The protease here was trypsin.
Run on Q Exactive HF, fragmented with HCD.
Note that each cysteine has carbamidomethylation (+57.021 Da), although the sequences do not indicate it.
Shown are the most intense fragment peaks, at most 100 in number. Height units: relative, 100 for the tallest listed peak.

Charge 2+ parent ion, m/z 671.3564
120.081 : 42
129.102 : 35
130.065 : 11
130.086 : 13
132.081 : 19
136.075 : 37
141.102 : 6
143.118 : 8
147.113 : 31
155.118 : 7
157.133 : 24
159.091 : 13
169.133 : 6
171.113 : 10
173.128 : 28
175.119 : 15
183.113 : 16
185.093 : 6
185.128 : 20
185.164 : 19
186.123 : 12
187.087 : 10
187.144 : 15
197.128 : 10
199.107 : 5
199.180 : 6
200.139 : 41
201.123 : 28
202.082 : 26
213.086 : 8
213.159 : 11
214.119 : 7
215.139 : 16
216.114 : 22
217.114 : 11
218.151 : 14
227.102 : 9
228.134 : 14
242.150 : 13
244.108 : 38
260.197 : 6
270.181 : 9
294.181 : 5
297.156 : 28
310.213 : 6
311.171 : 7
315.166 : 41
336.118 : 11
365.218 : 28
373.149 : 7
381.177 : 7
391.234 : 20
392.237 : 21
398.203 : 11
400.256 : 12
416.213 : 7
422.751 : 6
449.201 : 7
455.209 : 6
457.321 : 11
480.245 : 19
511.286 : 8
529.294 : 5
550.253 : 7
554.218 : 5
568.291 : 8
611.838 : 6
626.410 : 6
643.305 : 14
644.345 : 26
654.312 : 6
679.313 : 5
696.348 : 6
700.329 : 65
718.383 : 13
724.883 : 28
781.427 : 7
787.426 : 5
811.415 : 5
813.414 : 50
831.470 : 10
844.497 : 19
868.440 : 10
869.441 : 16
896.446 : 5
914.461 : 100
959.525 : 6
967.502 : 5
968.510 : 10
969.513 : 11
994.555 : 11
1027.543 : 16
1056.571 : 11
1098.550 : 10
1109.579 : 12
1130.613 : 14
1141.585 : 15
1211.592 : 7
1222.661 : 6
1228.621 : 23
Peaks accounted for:
- 147.11: y1
- 218.15: y2
- 365.22: y3
- 480.25: y4
- 643.31: y5
- 700.33: y6
- 813.41: y7
- 914.46: y8
- 1027.54: y9
- 1141.59: y10
- 1228.62: y11
- 201.12: b2
- 315.17: b3
- 529.29: b5
- 129.10: y1-H2O
- 130.09: y1-NH3
- 200.14: y2-H2O
- 398.20: y7-H2O^2+
- 896.45: y8-H2O
- 1211.59: y11-NH3
- 183.11: b2-H2O
- 297.16: b3-H2O
- 511.29: b5-H2O
- 173.13: a2
- 143.12: internal LG-CO
- 171.11: internal LG
- 187.14: internal IT-CO
- 197.13: internal IT-H2O
- 202.08: internal SN
- 215.14: internal IT
- 228.13: internal NI
- 336.12: internal GYD
- 416.21: internal SNIT
- 449.20: internal LGYD
- 120.08: imm. F
- 136.08: imm. Y
Call: ISNITLGYDFAK
Match probability: 99%
Calculated monoisotopic mass: 1340.6976 Da
Cleavages seen: 11 of 11
Residues the ladder does not order: none